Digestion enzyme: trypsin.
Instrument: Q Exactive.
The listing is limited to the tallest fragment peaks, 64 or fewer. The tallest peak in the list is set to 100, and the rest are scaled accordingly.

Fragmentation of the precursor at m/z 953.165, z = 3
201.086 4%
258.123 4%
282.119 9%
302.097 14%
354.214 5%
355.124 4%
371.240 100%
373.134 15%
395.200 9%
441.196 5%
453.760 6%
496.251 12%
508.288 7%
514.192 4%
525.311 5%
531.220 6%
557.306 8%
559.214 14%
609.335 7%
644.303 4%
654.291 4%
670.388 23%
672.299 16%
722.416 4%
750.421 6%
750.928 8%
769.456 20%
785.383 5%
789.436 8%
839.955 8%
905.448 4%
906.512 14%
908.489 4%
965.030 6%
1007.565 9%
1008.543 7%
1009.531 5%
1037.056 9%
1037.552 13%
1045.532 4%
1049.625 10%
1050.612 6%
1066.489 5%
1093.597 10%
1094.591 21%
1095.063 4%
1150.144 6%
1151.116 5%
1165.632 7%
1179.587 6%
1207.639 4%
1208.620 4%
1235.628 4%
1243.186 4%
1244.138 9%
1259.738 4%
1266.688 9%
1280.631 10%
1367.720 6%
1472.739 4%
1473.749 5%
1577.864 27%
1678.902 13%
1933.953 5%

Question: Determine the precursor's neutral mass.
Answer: By the relation M = (m/z − 1.00728) × 3, M is 2856.473 Da.

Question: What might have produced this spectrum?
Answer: DGEAWLLGSHITPLTTASTHVIADPVR
Match probability: 99%

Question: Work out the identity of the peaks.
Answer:
201.09,int(EA)
258.12,int(AW)
282.12,int(GSH)
302.10,b3
354.21,y3-NH3
355.12,b4-H2O
371.24,y3
373.13,b4
395.20,int(LGSH)
453.76,y8++
531.22,a5
557.31,y5
559.21,b5
644.30,a6
654.29,b6-H2O
670.39,y6
672.30,b6
769.46,y7
785.38,b7
789.44,y15++
839.96,y16++
906.51,y8
965.03,y18++
1007.57,y9
1008.54,y19++
1037.06,y20++
1037.55,y20++ isotope
1066.49,b10
1093.60,y21++
1094.59,y10
1150.14,y22++
1165.63,y11
1179.59,b11
1243.19,y23++
1244.14,b24++
1266.69,y12
1280.63,b12
1367.72,y13
1472.74,b14-H2O
1473.75,b14-H2O isotope
1577.86,y15
1678.90,y16
1933.95,b19-H2O